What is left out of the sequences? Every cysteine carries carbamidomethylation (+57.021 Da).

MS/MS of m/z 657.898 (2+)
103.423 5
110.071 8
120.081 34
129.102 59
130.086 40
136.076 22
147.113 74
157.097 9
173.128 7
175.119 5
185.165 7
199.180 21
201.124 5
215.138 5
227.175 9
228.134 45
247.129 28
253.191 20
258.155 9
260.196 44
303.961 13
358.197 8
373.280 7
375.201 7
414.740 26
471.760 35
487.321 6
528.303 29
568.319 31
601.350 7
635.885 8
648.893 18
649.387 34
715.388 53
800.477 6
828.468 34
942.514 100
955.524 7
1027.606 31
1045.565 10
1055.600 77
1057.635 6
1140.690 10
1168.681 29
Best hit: RTPGGVFLNLLK - 99%
Elemental formula: C61H103N17O15; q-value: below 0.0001; Species: Mus musculus; Order not shown by the fragments: R1-T2, P3-V6
Interpreted peaks: {"120.081": "F immonium", "129.102": "y1-H2O", "130.086": "y1-NH3", "147.113": "y1", "157.097": "int. GV", "199.180": "int. LL-CO", "227.175": "int. LL", "228.134": "int. LN", "258.155": "b2", "260.196": "y2", "358.197": "b7²⁺", "373.280": "y3", "375.201": "int. FLN", "414.740": "b8²⁺", "471.760": "b9²⁺", "487.321": "y4", "528.303": "b10²⁺", "568.319": "b6", "648.893": "parent-H2O²⁺", "649.387": "parent-NH3²⁺", "715.388": "b7", "800.477": "a8", "828.468": "b8", "942.514": "b9", "1027.606": "a10", "1055.600": "b10", "1057.635": "y10", "1140.690": "a11", "1168.681": "b11"}

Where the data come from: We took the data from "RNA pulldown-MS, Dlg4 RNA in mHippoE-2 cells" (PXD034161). In terms of species, the sample is from Mus musculus. Sample conditions: strain: mHippoE-2; material: hippocampal cell line lysate; extract: RNA pulldown, streptavidin-agarose, biotin elution. Digest: trypsin. What were the spectra measured on? Q Exactive HF.